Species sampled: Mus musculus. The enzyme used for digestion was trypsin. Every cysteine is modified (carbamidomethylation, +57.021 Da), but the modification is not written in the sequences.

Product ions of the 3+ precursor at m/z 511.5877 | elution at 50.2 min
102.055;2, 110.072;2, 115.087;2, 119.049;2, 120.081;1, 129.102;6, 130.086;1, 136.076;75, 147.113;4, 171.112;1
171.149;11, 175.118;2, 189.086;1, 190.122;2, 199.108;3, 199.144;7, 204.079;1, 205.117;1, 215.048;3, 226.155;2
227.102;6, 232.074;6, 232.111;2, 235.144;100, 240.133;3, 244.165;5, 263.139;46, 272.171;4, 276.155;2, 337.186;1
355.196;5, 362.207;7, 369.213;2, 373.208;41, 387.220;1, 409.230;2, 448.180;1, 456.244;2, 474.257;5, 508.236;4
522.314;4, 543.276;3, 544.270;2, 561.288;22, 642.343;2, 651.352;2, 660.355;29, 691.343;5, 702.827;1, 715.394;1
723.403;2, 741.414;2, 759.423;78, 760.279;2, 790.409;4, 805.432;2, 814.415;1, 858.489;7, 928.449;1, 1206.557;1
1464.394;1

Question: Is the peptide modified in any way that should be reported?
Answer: No reportable modification.

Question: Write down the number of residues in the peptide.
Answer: A total of 12 residues.

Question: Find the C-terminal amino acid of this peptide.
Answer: Residue: arginine (R).

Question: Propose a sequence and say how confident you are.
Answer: KPTYDNYELHPR, 99%

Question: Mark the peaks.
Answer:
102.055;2 E immonium, 110.072;2 H immonium, 115.087;2 unknown, 119.049;2 unknown, 120.081;1 unknown, 129.102;6 unknown, 130.086;1 unknown, 136.076;75 Y immonium, 147.113;4 unknown, 171.112;1 unknown
171.149;11 unknown, 175.118;2 y1, 189.086;1 unknown, 190.122;2 unknown, 199.108;3 unknown, 199.144;7 unknown, 204.079;1 unknown, 205.117;1 y3++, 215.048;3 unknown, 226.155;2 b2
227.102;6 unknown, 232.074;6 unknown, 232.111;2 unknown, 235.144;100 unknown, 240.133;3 unknown, 244.165;5 unknown, 263.139;46 unknown, 272.171;4 y2, 276.155;2 unknown, 337.186;1 unknown
355.196;5 unknown, 362.207;7 unknown, 369.213;2 unknown, 373.208;41 unknown, 387.220;1 unknown, 409.230;2 y3, 448.180;1 unknown, 456.244;2 unknown, 474.257;5 unknown, 508.236;4 unknown
522.314;4 y4, 543.276;3 unknown, 544.270;2 unknown, 561.288;22 unknown, 642.343;2 unknown, 651.352;2 y5, 660.355;29 unknown, 691.343;5 unknown, 702.827;1 y11++, 715.394;1 unknown
723.403;2 unknown, 741.414;2 unknown, 759.423;78 unknown, 760.279;2 unknown, 790.409;4 unknown, 805.432;2 unknown, 814.415;1 y6, 858.489;7 unknown, 928.449;1 y7, 1206.557;1 y9
1464.394;1 unknown
Probably mixed in: YVVVSTPEK, charge 2, m/z 511.28; its peaks: 147.113 = y1 | 263.139 = b2 | 276.155 = y2 | 362.207 = b3 | 373.208 = y3 | 474.257 = y4 | 561.288 = y5 | 660.355 = y6 | 759.423 = y7 | 858.489 = y8